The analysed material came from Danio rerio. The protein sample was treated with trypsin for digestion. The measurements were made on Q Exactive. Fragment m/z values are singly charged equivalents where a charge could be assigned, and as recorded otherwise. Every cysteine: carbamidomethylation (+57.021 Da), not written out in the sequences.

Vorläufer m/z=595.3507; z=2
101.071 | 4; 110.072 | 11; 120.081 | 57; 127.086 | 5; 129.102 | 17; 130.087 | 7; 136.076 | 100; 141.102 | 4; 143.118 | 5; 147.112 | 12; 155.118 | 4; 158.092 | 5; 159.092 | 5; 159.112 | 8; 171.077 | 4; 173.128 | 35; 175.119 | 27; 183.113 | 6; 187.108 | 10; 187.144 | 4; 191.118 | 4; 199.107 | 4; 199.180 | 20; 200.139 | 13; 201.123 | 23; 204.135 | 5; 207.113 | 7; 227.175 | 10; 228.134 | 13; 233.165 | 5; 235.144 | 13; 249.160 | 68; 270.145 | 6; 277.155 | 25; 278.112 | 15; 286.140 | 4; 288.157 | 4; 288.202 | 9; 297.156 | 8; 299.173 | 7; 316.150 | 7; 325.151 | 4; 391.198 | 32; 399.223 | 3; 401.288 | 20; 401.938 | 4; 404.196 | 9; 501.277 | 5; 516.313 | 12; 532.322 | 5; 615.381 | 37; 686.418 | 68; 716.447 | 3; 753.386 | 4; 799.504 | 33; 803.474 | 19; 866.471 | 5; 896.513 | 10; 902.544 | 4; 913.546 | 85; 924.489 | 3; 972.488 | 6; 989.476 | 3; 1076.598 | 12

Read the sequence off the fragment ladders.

Precursor at m/z 595.3507 and 2+, hence neutral mass 1188.687 Da.

y ions: C-terminus first, starting mass water plus a proton (19.018):
y1 175.119: +156.101 = R
y2 288.202: +113.083 = L/I
y3 401.288: +113.086 = L/I
y4 516.313: +115.025 = D
y5 615.381: +99.068 = V
y6 686.418: +71.037 = A
y7 799.504: +113.086 = L/I
y8 913.546: +114.042 = N
y9 1076.598: +163.052 = Y
Remainder from the last y ion to MH+: 113.10 = L/I

b ladder, read from the N-terminal end, beginning with a proton (1.007):
b2 277.155: +276.148 = a mass that would fit L/I + Y
b3 391.198: +114.043 = N

Assigned peptide LYNLAVDLIR, theoretical mass 1188.687 Da. These steps cannot tell L from I.

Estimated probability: 0.99
Assigned peaks: 136.076 Imm-Y, 158.092 y1-NH3, 175.119 y1, 199.180 int(LI-CO), 200.139 int(NL-CO), 227.175 int(LI), 228.134 int(NL), 249.160 a2, 277.155 b2, 278.112 int(YN), 286.140 int(AVD), 288.202 y2, 299.173 int(NLA), 391.198 b3, 399.223 int(LAVD), 401.288 y3, 516.313 y4, 615.381 y5, 686.418 y6, 799.504 y7, 896.513 y8-NH3, 913.546 y8, 1076.598 y9